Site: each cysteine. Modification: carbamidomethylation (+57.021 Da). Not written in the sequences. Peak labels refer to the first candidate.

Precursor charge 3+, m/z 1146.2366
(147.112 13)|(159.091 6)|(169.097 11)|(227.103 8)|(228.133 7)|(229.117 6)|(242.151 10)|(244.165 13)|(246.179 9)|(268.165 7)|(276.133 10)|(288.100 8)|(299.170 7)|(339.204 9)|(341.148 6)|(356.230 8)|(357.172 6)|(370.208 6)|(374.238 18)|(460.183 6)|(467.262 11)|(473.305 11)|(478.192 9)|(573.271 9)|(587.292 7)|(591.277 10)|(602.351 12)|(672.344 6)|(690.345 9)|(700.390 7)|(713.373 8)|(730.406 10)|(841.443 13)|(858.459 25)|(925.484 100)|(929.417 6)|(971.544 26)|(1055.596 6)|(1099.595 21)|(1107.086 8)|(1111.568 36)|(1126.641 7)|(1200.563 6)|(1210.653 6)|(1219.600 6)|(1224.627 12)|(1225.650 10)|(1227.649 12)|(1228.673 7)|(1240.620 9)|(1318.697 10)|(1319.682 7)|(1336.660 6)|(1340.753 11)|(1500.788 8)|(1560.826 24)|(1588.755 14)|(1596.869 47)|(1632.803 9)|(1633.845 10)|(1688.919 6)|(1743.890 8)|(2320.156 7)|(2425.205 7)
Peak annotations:
| m/z | ion |
|---|---|
| 147.112 | y1 |
| 246.179 | y2 |
| 374.238 | y3 |
| 473.305 | y4 |
| 602.351 | y5 |
| 730.406 | y6 |
| 858.459 | y7 |
| 971.544 | y8 |
| 1099.595 | y9 |
| 1227.649 | y10 |
| 1340.753 | y11 |
| 1560.826 | y13 |
| 1688.919 | y14 |
| 478.192 | b4 |
| 591.277 | b5 |
| 690.345 | b6 |
| 356.230 | y3-H2O |
| 713.373 | y6-NH3 |
| 841.443 | y7-NH3 |
| 1210.653 | y10-NH3 |
| 460.183 | b4-H2O |
| 573.271 | b5-H2O |
| 672.344 | b6-H2O |
| 299.170 | int. LQG |
| 357.172 | int. QDL |
| 370.208 | int. LQQ |
Call: SFQDLVEQTAAQMDALQGYLQQIQQEVQVK
ID confidence: 99%
PTMs: none | Formula: C149H238N40O51S | Precursor error: -2.9 ppm | Bonds covered: 16 of 29 | Measured neutral mass: 3435.688 Da | Stretches of unproven order: S1-D4, E7-L16, G18-Y19

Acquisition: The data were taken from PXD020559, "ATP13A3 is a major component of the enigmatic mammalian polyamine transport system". The analysed material came from Cricetulus griseus. Experimental condition: strain: CHO cells; material: cells; extract: membrane fraction. Cleavage enzyme: trypsin. Measurements were performed with Q Exactive HF as the instrument. The peak lists were processed by MaxQuant, which moves fragments of known charge to their 1+ m/z.